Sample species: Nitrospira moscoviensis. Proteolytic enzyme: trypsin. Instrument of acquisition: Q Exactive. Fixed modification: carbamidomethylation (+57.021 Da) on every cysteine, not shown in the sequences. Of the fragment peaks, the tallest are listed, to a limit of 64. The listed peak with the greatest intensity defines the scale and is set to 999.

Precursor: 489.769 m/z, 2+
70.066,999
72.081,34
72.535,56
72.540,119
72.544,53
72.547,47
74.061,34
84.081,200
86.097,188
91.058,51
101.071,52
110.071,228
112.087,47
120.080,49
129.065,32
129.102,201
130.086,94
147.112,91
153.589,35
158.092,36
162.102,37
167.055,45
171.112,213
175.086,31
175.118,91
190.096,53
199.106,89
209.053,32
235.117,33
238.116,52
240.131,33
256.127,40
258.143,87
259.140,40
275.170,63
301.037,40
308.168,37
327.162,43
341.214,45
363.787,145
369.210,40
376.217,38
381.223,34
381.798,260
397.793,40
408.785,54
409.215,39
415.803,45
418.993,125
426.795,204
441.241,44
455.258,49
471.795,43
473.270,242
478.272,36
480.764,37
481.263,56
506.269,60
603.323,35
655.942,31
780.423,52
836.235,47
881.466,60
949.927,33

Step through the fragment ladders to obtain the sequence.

From precursor m/z 489.769 and charge 2+, the neutral mass comes to 977.523 Da.

Reading the y ions from the C-terminus, with water plus a proton (19.018) as the start:
y1 147.112: +128.094 = K
y2 275.170: +128.058 = Q
y3 376.217: +101.047 = T
y4 473.270: +97.053 = P
y ion 780.423: +307.153 = a gap (residues unknown)
y ion 881.466: +101.043 = T
MH+ - last y ion: 97.06 = P

The b series is read from the N-terminus and starts from a proton (1.007):
b2 199.106: +198.099 = a gap that fits P + T (order open)
b3 256.127: +57.021 = G
b4 369.210: +113.083 = L/I
b5 506.269: +137.059 = H
b6 603.323: +97.054 = P
Last b -> MH+ - H2O (whole peptide): 357.20 = a gap (residues unknown)

The peptide matched here is PTGLHPTQK; its mass is calculated as 977.529 Da. Note that the steps do not separate L from I.

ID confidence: 99%
Peak identities:
| m/z | ion |
|---|---|
| 147.112 | y1 |
| 275.170 | y2 |
| 376.217 | y3 |
| 473.270 | y4 |
| 780.423 | y7 |
| 881.466 | y8 |
| 441.241 | y8++ |
| 199.106 | b2 |
| 256.127 | b3 |
| 369.210 | b4 |
| 506.269 | b5 |
| 603.323 | b6 |
| 129.102 | y1-H2O |
| 130.086 | y1-NH3 |
| 258.143 | y2-NH3 |
| 455.258 | y4-H2O |
| 238.116 | b3-H2O |
| 171.112 | a2 |
| 341.214 | a4 |
| 478.272 | a5 |
| 480.764 | parent-H2O++ |
| 481.263 | parent-NH3++ |
| 235.117 | internal-HP |
| 308.168 | internal-GLH |
| 327.162 | internal-PTQ |
| 409.215 | internal-TGLH |
| 70.066 | immonium P |
| 74.061 | immonium T |
| 84.081 | immonium K-NH3 |
| 86.097 | immonium L/I |
| 101.071 | immonium Q |
| 110.071 | immonium H |